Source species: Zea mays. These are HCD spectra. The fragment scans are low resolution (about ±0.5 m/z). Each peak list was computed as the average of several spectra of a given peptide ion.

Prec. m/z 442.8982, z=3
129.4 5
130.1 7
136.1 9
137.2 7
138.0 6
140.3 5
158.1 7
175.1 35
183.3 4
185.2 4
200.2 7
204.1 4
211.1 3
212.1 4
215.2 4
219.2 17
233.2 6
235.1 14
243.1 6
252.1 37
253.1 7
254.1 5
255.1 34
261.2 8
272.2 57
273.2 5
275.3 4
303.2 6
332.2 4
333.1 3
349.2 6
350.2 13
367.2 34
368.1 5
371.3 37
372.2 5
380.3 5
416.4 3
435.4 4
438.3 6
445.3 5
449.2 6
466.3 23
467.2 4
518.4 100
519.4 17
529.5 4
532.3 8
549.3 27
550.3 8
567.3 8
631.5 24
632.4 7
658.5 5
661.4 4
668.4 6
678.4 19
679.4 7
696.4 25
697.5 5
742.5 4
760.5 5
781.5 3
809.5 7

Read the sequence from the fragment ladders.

For the precursor at m/z 442.8982 in charge state 3+, the neutral mass is 1325.673 Da.

y ladder from the C-terminus, baseline water + proton = 19.018:
y1 175.1: +156.1 = R
y2 272.2: +97.1 = P
y3 371.3: +99.1 = V
y4 518.4: +147.1 = F
y5 631.5: +113.1 = L/I
y6 760.5: +129.0 = E
Step from the last y ion to MH+: 566.2 = a gap (residues unknown)

b ions in order from the N-terminus, measured from a proton (1.007):
b2 252.1: +251.1 = maybe H + N; order not shown
b3 367.2: +115.1 = D
b4 466.3: +99.1 = V
b5 567.3: +101.0 = T
b6 696.4: +129.1 = E
b7 809.5: +113.1 = L/I

That gives <gap 251.1>DVTELFVPR; these steps do not settle the rest. L stands for leucine or isoleucine, which have the same mass.

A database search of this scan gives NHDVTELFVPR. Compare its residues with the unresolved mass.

251.1: NH, 251.102 by calculation
Calculated mass 1325.673 Da; observed 1325.673 Da.

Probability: 0.99
Assignments: y1 (175.1), y2 (272.2), y3 (371.3), y4 (518.4), y5 (631.5), y6 (760.5), b2 (252.1), b3 (367.2), b4 (466.3), b5 (567.3), b6 (696.4), b7 (809.5), b2-NH3 (235.1), b3-NH3 (350.2), b4-NH3 (449.2), b5-H2O (549.3), b6-H2O (678.4), b3 isotope (368.1), y3 isotope (372.2), b4 isotope (467.2), y4 isotope (519.4), b5-H2O isotope (550.3), y5 isotope (632.4), b6-H2O isotope (679.4), b6 isotope (697.5)